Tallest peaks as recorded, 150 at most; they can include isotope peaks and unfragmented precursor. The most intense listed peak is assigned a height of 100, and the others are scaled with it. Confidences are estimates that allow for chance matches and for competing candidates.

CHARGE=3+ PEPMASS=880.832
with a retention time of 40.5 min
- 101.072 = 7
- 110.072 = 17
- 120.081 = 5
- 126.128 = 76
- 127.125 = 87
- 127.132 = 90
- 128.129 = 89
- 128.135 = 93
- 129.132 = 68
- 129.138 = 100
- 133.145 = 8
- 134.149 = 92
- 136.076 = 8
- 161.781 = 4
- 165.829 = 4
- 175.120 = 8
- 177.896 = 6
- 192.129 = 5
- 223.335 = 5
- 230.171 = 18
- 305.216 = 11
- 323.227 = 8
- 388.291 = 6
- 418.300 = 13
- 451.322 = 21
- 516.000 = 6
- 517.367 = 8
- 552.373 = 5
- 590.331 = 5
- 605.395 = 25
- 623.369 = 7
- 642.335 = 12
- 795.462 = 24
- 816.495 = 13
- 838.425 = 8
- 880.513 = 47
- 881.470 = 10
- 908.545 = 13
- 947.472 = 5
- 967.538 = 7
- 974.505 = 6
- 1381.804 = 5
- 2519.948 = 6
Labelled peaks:
451.322: y1 +K(+304.21)
605.395: y3 +PG
816.495: y5 +PN
590.331: y8(2+) +PEH
418.300: b1 +(+304.21)-I
517.367: b2 +V
795.462: b4 +YD
908.545: b5 +I
101.072: immonium Q
110.072: immonium H
136.076: immonium Y
305.216: intact tag
126.128: tag reporter
127.125: tag reporter
127.132: tag reporter
128.129: tag reporter
128.135: tag reporter
129.132: tag reporter
129.138: tag reporter
133.145: tag reporter
134.149: tag reporter
Best candidate: (+304.21)-IVYDIPTGIQGPEHPNPGK(+304.21), 90%
Chemical formula: C108[13C]14H192N26[15N]4O34
Calculated mass: 2639.4568 Da
Explained intensity: 82%
Protein match: E3 ubiquitin-protein ligase DTX1 (Dtx1, Q61010)
Protein's organism: Mus musculus
Neutral mass: 2639.474 Da

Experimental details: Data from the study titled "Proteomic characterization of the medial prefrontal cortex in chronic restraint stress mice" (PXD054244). The sample derives from Mus musculus. Sample conditions: material: medial prefrontal cortex. Proteins were subjected to digestion with trypsin. Instrument used: Orbitrap Fusion Lumos.